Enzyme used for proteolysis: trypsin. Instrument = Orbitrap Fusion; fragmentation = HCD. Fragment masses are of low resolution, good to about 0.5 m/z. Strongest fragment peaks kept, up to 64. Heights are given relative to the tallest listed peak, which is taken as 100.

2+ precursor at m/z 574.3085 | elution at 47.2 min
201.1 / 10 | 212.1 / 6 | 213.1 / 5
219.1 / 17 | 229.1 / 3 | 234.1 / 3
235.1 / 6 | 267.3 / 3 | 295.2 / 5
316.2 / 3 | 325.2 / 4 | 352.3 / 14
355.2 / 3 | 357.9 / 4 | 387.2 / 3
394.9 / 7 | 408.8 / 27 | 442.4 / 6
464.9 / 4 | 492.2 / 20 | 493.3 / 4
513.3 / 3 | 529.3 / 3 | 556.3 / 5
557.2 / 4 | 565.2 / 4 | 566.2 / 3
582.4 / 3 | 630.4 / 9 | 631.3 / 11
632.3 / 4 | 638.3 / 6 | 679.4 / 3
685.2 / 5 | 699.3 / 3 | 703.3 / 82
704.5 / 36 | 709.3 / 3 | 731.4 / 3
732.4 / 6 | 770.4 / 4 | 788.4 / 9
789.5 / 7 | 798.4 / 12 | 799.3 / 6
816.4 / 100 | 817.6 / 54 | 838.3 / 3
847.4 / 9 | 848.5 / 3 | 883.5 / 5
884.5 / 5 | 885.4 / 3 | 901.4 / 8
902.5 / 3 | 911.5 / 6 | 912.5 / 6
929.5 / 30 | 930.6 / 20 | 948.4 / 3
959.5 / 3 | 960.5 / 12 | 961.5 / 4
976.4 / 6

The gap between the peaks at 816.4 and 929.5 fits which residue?
A residue mass of 113.1, that of leucine or isoleucine (L/I), matches the observed gap of 113.1.

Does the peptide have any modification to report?
The answer is no.

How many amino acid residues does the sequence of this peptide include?
Number of residues: 11.

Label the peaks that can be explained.
y(2) +VT	219.1
b(2) +HP	235.1
b(5) +DAA	492.2
b(7) +PN	703.3
b(7)++	352.3
b(8) +L	816.4
b(8)++	408.8
b(9) +I	929.5
y(2)-H2O	201.1
y(6)-H2O	638.3
b(7)-H2O	685.2
b(9)-H2O	911.5
a(8)	788.4
a(9)	901.4
y(8) or b(8)-H2O	798.4
b(5) M+1	493.3
b(7) M+1	704.5
b(8) M+1	817.6
b(9) M+1	930.6

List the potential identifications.
HPDAAPNLIVT
ID confidence: 0.99

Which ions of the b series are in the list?
b2, b5, b7, b8 and b9.

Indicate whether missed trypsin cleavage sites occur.
Missed cleavages: none.